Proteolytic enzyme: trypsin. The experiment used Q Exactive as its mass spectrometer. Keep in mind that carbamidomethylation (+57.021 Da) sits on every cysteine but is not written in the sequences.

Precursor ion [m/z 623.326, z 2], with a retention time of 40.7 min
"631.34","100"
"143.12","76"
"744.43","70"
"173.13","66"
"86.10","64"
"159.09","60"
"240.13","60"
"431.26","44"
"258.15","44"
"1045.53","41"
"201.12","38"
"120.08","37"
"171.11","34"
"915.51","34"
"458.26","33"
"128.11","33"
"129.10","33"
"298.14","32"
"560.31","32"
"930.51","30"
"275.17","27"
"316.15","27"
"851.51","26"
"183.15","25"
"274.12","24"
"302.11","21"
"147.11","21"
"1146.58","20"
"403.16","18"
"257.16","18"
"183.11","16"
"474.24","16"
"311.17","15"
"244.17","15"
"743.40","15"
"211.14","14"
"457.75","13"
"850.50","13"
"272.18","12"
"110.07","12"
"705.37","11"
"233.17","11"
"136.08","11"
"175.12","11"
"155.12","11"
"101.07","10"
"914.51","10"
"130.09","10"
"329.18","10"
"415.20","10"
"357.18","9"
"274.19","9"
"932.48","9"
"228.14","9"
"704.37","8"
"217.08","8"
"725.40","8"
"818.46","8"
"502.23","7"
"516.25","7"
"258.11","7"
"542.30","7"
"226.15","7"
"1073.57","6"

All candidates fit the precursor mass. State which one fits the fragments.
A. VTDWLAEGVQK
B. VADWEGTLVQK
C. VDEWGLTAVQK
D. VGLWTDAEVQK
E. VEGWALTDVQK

The answer is VTDWLAEGVQK, option A. Ion types: b and y; matched: 12 for A, 4 for B, 3 for C, 3 for D and 3 for E.

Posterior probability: 99%
Peak identities: y6 631.34 | y7 744.43 | a2 173.13 | Imm-L/I 86.10 | Imm-W 159.09 | y4 431.26 | y2-NH3 258.15 | y9 1045.53 | b2 201.12 | y1-H2O 129.10 | b3-H2O 298.14 | y5 560.31 | y8 930.51 | y2 275.17 | b3 316.15 | int DW-CO 274.12 | int DW 302.11 | y1 147.11 | y10 1146.58 | int TDW 403.16 | y2-H2O 257.16 | b2-H2O 183.11 | a4 474.24 | Imm-Q 101.07 | y1-NH3 130.09 | int DWL 415.20 | int AEGV 357.18 | int VQ 228.14 | int TD 217.08 | b4 502.23 | int TDWL 516.25 | int AEG 258.11 | y5-H2O 542.30